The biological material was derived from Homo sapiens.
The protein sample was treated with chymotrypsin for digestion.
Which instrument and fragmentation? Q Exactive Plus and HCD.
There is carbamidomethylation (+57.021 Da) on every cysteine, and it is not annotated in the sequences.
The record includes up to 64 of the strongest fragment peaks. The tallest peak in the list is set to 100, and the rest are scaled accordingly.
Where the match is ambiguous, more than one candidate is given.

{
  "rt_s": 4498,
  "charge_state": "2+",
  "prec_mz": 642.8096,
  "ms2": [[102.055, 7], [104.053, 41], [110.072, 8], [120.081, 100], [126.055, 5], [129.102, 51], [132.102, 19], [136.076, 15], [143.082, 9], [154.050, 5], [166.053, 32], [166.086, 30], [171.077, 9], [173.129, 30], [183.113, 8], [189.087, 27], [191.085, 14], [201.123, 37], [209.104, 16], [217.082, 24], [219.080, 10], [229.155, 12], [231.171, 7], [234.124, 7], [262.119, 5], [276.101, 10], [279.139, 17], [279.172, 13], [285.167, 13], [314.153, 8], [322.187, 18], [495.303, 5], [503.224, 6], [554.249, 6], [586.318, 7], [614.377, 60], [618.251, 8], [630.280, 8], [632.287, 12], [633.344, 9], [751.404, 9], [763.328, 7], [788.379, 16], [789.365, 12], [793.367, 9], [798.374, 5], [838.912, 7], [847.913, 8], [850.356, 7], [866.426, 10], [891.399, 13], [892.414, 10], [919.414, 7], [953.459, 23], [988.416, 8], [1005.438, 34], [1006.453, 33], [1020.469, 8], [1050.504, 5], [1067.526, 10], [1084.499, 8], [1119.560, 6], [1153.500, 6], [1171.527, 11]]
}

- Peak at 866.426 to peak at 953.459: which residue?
  They sit 87.033 apart, and that matches serine (S) (residue mass 87.032).

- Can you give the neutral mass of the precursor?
  Take the m/z, subtract 1.00728, multiply what remains by 2, and you get 1283.605 Da.

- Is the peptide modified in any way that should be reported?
  No, none.

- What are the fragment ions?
  104.053: immonium M; 120.081: immonium F; 166.086: y1+; 173.129: a2+; 183.113: b2-H2O+; 201.123: b2+; 314.153: b3-H2O+; 751.404: y7+; 866.426: y8+; 953.459: y9+; 1020.469: b10+; 1084.499: y10+; 1171.527: y11+

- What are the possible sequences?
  {"ISMSDSDKVGVF": "firm"}

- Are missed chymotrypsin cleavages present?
  No missed cleavages.